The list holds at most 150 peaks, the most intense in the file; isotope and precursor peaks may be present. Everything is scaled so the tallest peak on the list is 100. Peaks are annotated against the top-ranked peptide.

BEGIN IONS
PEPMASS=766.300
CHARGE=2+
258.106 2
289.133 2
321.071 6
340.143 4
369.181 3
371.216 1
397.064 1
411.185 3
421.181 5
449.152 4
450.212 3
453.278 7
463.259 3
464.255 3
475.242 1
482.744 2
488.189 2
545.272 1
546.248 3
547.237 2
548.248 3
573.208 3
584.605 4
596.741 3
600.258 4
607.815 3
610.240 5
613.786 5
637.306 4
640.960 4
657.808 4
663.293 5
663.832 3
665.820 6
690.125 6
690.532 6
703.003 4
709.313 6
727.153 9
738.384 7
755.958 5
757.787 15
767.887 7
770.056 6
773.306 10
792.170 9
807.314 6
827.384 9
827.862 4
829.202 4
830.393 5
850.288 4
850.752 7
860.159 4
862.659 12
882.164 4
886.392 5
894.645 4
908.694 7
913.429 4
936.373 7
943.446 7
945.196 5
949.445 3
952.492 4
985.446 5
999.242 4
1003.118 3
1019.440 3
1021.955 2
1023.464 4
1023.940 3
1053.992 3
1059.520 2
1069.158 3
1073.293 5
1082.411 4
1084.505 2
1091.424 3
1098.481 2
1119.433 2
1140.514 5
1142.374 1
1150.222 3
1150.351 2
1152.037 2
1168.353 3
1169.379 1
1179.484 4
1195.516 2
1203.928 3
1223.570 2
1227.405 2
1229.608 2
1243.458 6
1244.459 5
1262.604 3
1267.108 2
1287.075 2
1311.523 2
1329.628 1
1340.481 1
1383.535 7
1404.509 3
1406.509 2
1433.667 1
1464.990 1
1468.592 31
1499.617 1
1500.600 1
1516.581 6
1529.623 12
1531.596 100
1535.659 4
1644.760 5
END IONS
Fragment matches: 1531.60 p, 757.79 p-NH3(2+), 773.31 y5, 936.37 y6, 709.31 y5-CH4SO, 1243.46 y8, 610.24 y4, 1244.46 y8 13C, 1019.44 y7-CH4SO, 546.25 y4-CH4SO, 450.21 y3, 289.13 b2
Potential peptides:
1. KC[Carbamidomethyl]C[Carbamidomethyl]FYYC[Carbamidomethyl]QM[Oxidation]R [good, 90%]
Modifications: carbamidomethylation on C2, carbamidomethylation on C3, carbamidomethylation on C7 and oxidation on M9
Molecular formula: C64H94N18O18S4
Theoretical neutral mass: 1530.5876 Da
Share of listed intensity explained: 28%
Protein: WAP four-disulfide core domain protein 15A (Wfdc15a, Q8BH89)
Position in protein: 62-71
Taxon: Mus musculus
Observed mass: 1530.585 Da
Order taken from the database: K1-C2, C3-F4, Q8-R10

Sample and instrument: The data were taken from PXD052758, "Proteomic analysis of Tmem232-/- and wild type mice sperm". The specimen is from Mus musculus. The sample: material: sperm from caudal epididymis; time: 8 weeks old; multiplexed genotypes: Tmem232 knockout and wild type. Cleaved with trypsin. Source instrument: timsTOF Pro. Peaks come from MaxQuant's processed lists, in which most multiply charged fragments are given as 1+.